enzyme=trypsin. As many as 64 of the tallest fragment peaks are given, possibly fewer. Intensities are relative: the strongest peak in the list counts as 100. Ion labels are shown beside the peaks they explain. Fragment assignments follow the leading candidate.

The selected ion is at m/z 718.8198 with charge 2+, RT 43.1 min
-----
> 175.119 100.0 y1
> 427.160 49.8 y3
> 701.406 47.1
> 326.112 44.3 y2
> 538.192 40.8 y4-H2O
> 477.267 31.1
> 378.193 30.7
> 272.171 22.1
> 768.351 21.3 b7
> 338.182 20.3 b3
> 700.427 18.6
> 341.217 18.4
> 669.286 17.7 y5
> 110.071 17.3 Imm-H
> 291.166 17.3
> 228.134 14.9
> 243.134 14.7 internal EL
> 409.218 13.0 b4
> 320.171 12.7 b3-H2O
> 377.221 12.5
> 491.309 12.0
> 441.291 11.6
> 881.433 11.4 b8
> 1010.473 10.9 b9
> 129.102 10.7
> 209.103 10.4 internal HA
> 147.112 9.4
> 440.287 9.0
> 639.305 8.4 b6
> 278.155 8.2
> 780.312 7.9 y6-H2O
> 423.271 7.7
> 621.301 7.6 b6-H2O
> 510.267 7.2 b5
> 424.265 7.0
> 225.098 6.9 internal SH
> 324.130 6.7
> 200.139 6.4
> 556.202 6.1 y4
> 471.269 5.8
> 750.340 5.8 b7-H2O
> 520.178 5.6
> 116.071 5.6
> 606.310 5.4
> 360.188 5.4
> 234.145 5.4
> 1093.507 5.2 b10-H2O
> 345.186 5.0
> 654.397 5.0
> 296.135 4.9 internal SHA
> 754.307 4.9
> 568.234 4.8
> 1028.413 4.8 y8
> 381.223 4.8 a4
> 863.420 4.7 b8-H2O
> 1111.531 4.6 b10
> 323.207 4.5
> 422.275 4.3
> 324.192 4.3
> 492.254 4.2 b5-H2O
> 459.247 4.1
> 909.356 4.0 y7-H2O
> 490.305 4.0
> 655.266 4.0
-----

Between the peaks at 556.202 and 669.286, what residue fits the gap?
Taking the difference yields 113.084, in agreement with leucine or isoleucine (L/I), residue mass 113.084.

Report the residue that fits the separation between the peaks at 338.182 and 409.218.
A difference of 71.036 is observed; it matches alanine (A), residue mass 71.037.

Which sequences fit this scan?
ISHATEELETC(+47.98)R (high, 90%)

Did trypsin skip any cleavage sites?
No.

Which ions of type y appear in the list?
y1, y2, y3, y4, y5 and y8.